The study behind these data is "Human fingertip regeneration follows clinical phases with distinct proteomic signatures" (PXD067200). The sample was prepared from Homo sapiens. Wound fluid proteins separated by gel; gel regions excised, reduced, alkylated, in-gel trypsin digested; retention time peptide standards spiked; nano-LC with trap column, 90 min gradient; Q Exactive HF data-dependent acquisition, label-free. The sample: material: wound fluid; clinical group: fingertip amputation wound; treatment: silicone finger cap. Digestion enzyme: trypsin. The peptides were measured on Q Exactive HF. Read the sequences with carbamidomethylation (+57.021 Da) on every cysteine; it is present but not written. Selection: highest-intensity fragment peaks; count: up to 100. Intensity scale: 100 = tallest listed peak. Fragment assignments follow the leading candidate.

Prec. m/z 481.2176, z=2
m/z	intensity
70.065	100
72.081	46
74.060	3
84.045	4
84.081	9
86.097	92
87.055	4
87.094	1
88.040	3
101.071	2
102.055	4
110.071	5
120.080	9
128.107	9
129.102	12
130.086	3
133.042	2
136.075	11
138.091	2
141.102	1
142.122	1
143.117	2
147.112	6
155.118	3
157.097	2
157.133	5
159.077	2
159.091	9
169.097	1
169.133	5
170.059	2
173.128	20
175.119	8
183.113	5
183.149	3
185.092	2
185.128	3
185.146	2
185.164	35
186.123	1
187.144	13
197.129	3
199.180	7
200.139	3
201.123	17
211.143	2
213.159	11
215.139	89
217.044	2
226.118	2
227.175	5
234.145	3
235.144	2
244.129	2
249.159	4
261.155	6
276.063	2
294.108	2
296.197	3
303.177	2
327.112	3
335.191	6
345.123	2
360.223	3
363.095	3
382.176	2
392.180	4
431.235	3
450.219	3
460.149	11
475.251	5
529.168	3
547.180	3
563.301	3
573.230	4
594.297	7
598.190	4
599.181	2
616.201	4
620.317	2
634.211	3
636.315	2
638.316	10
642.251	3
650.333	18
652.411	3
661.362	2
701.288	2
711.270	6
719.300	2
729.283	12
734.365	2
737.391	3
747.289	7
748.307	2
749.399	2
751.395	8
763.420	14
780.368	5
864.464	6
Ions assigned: no assignments
Candidate: unassigned
Precursor neutral mass: 960.421 Da